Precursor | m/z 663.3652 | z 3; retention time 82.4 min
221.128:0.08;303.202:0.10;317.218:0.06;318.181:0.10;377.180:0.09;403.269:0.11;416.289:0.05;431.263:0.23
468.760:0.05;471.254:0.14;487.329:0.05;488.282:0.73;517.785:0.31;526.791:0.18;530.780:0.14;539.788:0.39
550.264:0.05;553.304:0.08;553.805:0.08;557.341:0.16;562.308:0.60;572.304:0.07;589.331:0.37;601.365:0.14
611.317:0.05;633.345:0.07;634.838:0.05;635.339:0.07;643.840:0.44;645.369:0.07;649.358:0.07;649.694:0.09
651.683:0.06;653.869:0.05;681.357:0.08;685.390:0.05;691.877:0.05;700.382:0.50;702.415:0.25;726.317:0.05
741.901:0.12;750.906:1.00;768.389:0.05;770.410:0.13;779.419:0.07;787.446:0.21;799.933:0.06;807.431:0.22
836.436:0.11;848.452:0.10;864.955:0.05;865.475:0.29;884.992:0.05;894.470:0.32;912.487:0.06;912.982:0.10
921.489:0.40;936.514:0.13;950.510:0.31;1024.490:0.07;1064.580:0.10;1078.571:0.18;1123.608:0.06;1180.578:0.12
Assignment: GAIRPDELTVAYITGNGLK
How sure: 0.99
Alternative assignments: none close
Intensity explained: 64%; Bond coverage: 9 of 18; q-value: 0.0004; Neutral mass: 1987.074 Da; Residues whose order the peaks leave open: G1-V10
Matched peaks:
mz,ion
750.906,b14++
488.282,y5
562.308,b11++
700.382,b13++
643.840,b12++
921.489,b18++
589.331,y6
517.785,b10-H2O++
865.475,y8
702.415,y7
431.263,y4
526.791,b10++
471.254,y5-NH3
936.514,y9
770.410,b15-H2O++
741.901,b14-H2O++
836.436,b16++
848.452,y8-NH3
912.982,b18-NH3++
553.805,b11-H2O++ isotope
553.304,b11-H2O++
635.339,b12-H2O++ isotope
572.304,y6-NH3
779.419,b15++
1123.608,b11
912.487,b18-H2O++
317.218,y3
634.838,b12-H2O++
468.760,y9++
685.390,y7-NH3
864.955,b17++

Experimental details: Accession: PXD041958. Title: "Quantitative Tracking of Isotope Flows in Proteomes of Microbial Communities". Sample details: organism: acid mine drainage microbial community; material: biofilm; time: time point 0; setting: laboratory bioreactor, 40 °C, aerobic. The proteins underwent trypsin digestion. The mass spectrometer used was LTQ Orbitrap Velos, with CID as the fragmentation method.